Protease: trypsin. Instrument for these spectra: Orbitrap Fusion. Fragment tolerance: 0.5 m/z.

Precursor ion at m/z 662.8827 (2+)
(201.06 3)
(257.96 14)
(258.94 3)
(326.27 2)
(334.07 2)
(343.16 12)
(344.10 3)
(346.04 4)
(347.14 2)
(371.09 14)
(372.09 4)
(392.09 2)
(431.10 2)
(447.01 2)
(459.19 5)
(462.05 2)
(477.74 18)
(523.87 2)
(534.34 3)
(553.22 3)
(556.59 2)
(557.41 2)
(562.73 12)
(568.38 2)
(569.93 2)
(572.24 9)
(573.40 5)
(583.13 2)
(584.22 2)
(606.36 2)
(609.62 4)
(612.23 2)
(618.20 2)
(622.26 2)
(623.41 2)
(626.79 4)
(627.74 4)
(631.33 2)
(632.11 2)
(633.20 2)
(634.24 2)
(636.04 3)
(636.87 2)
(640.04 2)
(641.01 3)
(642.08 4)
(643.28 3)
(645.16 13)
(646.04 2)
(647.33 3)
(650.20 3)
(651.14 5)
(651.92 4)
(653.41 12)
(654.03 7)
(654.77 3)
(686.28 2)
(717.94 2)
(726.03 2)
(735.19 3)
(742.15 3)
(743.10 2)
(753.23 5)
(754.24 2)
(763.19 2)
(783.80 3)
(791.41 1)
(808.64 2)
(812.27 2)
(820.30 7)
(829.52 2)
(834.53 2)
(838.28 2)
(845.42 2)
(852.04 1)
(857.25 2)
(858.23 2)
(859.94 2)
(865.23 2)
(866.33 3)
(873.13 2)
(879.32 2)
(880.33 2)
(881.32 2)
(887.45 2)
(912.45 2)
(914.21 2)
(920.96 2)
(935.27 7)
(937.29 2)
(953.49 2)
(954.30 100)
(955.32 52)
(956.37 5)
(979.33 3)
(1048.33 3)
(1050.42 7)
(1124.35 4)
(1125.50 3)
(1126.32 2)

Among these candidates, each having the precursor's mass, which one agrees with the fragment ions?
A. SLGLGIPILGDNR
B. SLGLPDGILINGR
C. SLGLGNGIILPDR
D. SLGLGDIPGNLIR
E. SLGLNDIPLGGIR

B.

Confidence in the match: 99%
Marked peaks: 346.04 y3 | 459.19 y4 | 572.24 y5 | 954.30 y9 | 477.74 y9 2+ | 562.73 y11 2+ | 201.06 b2 | 257.96 b3 | 371.09 b4 | 753.23 b8 | 866.33 b9 | 1050.42 y10-NH3 | 622.26 b7-H2O | 735.19 b8-H2O | 343.16 y6 2+ or a4 | 653.41 parent-H2O 2+ | 372.09 b4 iso1 | 754.24 b8 iso1 | 955.32 y9 iso1